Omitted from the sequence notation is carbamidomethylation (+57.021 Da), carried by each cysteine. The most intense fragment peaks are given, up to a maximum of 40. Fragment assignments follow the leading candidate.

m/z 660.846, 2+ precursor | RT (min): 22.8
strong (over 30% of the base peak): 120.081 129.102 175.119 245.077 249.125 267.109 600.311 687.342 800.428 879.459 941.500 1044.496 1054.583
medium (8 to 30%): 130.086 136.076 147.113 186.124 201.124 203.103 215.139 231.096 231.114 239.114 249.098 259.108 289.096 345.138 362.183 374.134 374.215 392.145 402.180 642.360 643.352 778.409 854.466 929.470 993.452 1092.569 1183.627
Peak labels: 175.119 is y1, 854.466 is y8, 941.500 is y9, 1054.583 is y10, 1183.627 is y11, 267.109 is b2, 249.098 is b2-H2O, 362.183 is b3-H2O, 239.114 is a2
Top hit: HELSGALHGLMR (90%)
PTMs: none; Formula: C56H93N19O16S; Calculated monoisotopic mass: 1319.6768 Da; Share of listed intensity explained: 27%; Cleavages seen: 5 of 11; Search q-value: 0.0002; Observed mass: 1319.677 Da; Order not fixed by the main ion series: G5-M11

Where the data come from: Enzymatic digestion was performed using trypsin. Instrument: Q Exactive HF (fragmentation by HCD).